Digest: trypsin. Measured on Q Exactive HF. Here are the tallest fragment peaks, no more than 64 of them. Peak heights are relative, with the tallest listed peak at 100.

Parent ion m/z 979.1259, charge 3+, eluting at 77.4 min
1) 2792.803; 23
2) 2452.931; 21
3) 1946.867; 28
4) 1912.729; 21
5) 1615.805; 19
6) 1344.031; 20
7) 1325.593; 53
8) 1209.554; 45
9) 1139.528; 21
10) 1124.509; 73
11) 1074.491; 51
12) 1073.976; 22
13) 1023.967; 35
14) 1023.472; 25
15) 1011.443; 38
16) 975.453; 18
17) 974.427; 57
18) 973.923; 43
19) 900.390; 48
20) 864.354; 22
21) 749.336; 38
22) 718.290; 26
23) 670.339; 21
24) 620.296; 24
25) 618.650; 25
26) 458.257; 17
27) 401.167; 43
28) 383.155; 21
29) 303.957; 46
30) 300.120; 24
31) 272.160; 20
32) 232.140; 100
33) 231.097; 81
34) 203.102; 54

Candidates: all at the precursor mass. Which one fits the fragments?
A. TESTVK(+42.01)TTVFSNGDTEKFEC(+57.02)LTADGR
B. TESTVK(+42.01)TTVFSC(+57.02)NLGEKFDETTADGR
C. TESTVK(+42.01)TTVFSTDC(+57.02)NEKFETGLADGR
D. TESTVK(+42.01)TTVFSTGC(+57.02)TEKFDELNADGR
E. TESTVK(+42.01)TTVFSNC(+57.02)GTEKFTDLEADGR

Pick B, TESTVK(+42.01)TTVFSC(+57.02)NLGEKFDETTADGR. Matched b and y ions: 10 for A, 15 for B, 9 for C, 9 for D and 10 for E.

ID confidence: very high, 99%
Fragment annotation: 232.140 [y2], 620.296 [y6], 749.336 [y7], 864.354 [y8], 1011.443 [y9], 1139.528 [y10], 1325.593 [y12], 900.390 [y16^2], 1946.867 [y17], 973.923 [y17^2], 1023.472 [y18^2], 1073.976 [y19^2], 1124.509 [y20^2], 1209.554 [y21^2], 231.097 [b2], 300.120 [b3-H2O], 401.167 [b4-H2O], 670.339 [b6-H2O], 203.102 [a2], 272.160 [K(+42.01)T internal], 458.257 [STVK(+42.01) internal], 974.427 [y17^2 M+1], 1023.967 [y18^2 M+1]